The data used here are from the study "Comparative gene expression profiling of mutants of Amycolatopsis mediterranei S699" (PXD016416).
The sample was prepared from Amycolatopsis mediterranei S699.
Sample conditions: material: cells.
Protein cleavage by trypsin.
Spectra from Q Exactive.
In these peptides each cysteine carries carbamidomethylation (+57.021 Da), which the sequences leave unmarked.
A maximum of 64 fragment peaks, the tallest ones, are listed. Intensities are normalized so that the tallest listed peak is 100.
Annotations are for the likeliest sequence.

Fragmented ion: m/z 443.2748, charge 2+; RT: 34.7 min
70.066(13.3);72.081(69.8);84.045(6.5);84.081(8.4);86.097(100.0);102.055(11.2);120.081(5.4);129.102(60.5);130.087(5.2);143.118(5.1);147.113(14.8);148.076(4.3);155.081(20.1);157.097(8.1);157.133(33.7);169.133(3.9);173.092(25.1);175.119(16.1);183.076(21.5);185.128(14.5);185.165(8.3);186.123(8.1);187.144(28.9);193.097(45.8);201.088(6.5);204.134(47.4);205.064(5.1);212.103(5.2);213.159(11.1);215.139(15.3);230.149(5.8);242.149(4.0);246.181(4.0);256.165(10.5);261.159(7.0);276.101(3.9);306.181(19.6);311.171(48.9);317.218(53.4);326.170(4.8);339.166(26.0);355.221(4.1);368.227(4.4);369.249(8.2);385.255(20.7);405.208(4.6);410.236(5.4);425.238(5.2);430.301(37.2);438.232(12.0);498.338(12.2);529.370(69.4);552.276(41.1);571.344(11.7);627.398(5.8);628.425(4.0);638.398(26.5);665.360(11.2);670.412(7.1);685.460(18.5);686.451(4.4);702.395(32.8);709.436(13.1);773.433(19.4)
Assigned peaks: 147.11 [y1 +K] | 204.13 [y2 +G] | 317.22 [y3 +L] | 430.30 [y4 +I] | 529.37 [y5 +V] | 685.46 [y7 +GV] | 201.09 [b2 +EA] | 129.10 [y1-H2O] | 130.09 [y1-NH3] | 186.12 [y2-H2O] | 183.08 [b2-H2O] | 339.17 [b4-H2O] | 438.23 [b5-H2O] | 102.06 [a1] | 173.09 [a2] | 157.10 [int(GV)] | 185.17 [int(VI-CO)] | 213.16 [int(VI)] | 256.17 [int(GVV)] | 369.25 [int(GVVI)] | 72.08 [V immonium] | 84.05 [E-H2O immonium] | 84.08 [K-NH3 immonium] | 86.10 [L/I immonium]
Top candidate: EAGVVILGK - very strong
Elemental formula: C40H72N10O12 | Precursor error: +2.2 ppm | Explained intensity: 54% | Bonds covered: 6 of 8 | Source protein: Glutamyl-tRNA(Gln) amidotransferase subunit A (gatA, A0A9R0NT75) | Protein positions: 115-123
Likely also present: LAGM(ox)LPLR (2+, m/z 443.76): 175.12 [y1] | 185.13 [b2] | 242.15 [b3] | 385.26 [y3] | 498.34 [y4] | 702.40 [y6] | 773.43 [y7]